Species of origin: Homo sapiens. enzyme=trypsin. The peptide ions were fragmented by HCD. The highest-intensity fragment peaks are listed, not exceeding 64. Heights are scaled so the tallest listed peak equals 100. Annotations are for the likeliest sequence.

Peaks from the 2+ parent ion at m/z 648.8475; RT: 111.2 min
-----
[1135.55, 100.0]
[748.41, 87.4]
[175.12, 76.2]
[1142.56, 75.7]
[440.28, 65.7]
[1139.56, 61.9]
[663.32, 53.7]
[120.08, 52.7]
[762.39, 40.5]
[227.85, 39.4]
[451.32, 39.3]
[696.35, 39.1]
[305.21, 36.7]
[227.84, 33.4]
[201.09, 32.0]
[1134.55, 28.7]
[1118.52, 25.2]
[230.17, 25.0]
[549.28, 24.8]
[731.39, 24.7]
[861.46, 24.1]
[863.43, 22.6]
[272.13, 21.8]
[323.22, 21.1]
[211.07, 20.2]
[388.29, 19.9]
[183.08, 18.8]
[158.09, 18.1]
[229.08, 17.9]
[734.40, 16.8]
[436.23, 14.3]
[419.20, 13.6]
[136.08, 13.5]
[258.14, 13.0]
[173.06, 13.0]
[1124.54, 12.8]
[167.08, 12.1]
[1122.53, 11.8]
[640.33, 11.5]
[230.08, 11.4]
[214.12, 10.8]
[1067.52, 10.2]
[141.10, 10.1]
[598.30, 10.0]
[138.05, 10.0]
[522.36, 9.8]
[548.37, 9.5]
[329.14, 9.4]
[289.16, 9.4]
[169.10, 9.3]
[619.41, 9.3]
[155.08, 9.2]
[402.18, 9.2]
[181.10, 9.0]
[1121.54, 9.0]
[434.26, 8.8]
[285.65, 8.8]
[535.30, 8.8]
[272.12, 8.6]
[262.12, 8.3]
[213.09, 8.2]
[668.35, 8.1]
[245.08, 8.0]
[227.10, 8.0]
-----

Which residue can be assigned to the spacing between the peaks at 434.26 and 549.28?
The two peaks differ by 115.02; this matches asparagine (N) with deamidation, residue mass 115.03.

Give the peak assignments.
y1 +R	175.12
y2 +N	289.16
y3 +F	436.23
y4 +V	535.30
y6 +NV	748.41
y7 +N(deam)	863.43
b1 +(tmtpro)-E	434.26
b2 +N(deam)	549.28
b3 +N	663.32
b4 +V	762.39
b5 +V	861.46
y1-NH3	158.09
y2-NH3	272.13
y3-NH3	419.20
y6-NH3	731.39
a4	734.40
prec-NH3(2+)	640.33
N(deam)NV internal	329.14
imm(F)	120.08
whole tag	305.21

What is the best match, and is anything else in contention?
(tmtpro)-EN(deam)NVVFNR (99%)

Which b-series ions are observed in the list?
b1, b2, b3, b4 and b5.

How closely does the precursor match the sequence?
Expected m/z 648.8470; deviation +0.8 ppm.

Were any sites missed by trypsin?
There are none.